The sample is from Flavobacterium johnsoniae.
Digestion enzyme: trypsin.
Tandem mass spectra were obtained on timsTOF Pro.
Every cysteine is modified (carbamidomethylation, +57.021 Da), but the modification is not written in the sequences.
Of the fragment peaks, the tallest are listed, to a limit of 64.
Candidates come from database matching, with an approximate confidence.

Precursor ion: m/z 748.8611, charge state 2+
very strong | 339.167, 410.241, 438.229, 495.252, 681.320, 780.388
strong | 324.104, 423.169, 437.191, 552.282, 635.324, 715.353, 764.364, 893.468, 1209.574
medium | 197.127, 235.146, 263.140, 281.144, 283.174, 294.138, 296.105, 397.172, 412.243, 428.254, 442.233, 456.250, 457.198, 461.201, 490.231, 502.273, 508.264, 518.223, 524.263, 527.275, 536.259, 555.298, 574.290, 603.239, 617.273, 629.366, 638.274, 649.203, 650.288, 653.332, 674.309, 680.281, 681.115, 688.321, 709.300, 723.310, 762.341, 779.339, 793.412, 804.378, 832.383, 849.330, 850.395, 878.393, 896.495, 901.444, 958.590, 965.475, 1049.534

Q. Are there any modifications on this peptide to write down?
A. Yep: cyclisation to pyroglutamate on the N-terminus.

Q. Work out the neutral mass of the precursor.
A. Using (m/z − 1.00728) × 2, the mass is 1495.708 Da.

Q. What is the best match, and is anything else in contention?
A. [-17.0265]-QLNVGGEVICYVY
Confidence in the match: 0.99

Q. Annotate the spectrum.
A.
197.13 a2
263.14 y2-H2O
281.14 y2
339.17 b3
410.24 a4
423.17 int CYV
438.23 b4
495.25 b5
552.28 b6
681.32 b7
780.39 b8
893.47 b9

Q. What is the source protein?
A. Small ribosomal subunit protein uS8 (rpsH, A5FN07), residues 120 to 132.

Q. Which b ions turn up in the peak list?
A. b3, b4, b5, b6, b7, b8 and b9.

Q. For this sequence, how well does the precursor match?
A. Error in ppm: +4.0 (calculated m/z 748.8581).

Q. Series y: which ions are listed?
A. y2.